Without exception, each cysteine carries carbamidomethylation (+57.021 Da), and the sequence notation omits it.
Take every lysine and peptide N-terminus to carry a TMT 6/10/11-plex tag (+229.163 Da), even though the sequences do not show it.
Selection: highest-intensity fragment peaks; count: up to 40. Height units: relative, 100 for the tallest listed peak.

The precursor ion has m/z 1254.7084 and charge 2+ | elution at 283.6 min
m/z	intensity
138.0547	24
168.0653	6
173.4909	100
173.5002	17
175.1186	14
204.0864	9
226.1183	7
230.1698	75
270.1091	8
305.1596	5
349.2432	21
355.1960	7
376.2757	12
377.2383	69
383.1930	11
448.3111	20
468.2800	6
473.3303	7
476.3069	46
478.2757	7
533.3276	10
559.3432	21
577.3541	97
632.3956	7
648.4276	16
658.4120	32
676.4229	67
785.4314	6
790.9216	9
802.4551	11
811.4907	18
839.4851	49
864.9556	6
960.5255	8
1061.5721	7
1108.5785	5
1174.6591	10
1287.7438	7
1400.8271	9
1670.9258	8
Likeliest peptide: FVTVYPGDIILTGTPAGVGVFR (high, 90%); FVTVYPGDIILTGTPAVGGVFR (very low, 5%)
The peaks leave doubt about the order of one residue pair.
Modifications: only the fixed ones | Chemical formula: C116[13C]4H187N26[15N]O31 | Calculated monoisotopic mass: 2507.3991 Da | Error: +1.3 ppm | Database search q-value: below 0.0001 | Observed mass: 2507.402 Da | Residues whose order the peaks leave open: P6-D8, G13-T14, P15-V18, G19-F21
Annotated peaks (top candidate):
mz,ion
175.1186,y1
226.1183,int(PAG)
230.1698,intact tag
270.1091,int(PGD)
305.1596,y2-NH3
349.2432,a1
377.2383,b1
383.1930,int(PGDI)
448.3111,a2
476.3069,b2
478.2757,y4
559.3432,b3-H2O
577.3541,b3
648.4276,a4
658.4120,b4-H2O
676.4229,b4
785.4314,y8-NH3
802.4551,y8
811.4907,a5
839.4851,b5
960.5255,y10
1061.5721,y11
1108.5785,b8
1174.6591,y12
1287.7438,y13
1400.8271,y14

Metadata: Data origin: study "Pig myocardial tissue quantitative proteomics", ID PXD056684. organism=Sus scrofa domesticus. The sample: strain: Large White; material: myocardial tissue. The digestion used trypsin. Fragmentation: HCD; instrument: Orbitrap Fusion.